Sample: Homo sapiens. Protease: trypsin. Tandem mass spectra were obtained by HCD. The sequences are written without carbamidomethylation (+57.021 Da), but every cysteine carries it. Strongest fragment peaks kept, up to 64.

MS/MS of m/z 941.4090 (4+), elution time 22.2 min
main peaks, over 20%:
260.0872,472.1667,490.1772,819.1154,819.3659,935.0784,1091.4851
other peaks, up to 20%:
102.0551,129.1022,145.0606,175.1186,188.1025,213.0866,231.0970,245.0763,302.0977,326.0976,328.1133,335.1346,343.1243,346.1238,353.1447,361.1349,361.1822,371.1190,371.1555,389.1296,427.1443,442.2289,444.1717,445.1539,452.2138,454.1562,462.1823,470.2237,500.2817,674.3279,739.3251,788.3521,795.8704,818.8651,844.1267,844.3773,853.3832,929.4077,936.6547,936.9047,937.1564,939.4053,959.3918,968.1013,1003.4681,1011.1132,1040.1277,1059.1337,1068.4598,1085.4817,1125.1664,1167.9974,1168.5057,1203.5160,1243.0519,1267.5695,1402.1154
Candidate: SGDETPGSEVPGDKAAEEQGDDQDSEKSKPAGSDGER as its M+1 isotope (confidence 90%)
Mods: none | Elemental formula: C148H233N45O70 | Theoretical neutral mass: 3760.6056 Da | Share of listed intensity explained: 78% | Bond coverage: 19 of 36 | Taxon: Homo sapiens | Observed mass: 3761.607 Da (M+1 peak) | Order taken from the database: S1-G2, P11-D13, A16-Q19, G20-D21, Q23-D24, S25-K29, P30-D34, G35-E36
Fragment assignments:
1091.49: y32+++
490.18: b5
472.17: b5-H2O
935.08: y27+++
260.09: b3
470.22: int(PGSEV)
788.35: y8
389.13: b4
245.08: int(DE)
361.18: y3
936.90: precursor-NH3++++
346.12: int(DET)
1402.12: y27++
1125.17: y33+++
937.16: precursor-NH3++++ iso1
371.12: b4-H2O
844.38: y16-H2O++
371.16: int(PGSE)
361.13: a4
968.10: y28+++
145.06: b2
1059.13: y31+++
795.87: y15++
936.65: precursor-H2O++++
674.33: y13++
1168.51: y22++ iso1
853.38: y16++
959.39: b10
328.11: int(DET-H2O)
444.17: int(EEQG)
939.41: y18++
213.09: int(ET-H2O)
462.18: a5
175.12: y1
1040.13: y30+++
231.10: int(ET)
302.10: int(GDE)
102.06: imm(E)
1267.57: y24++
1168.00: y22++
1011.11: y29+++
1203.52: y23++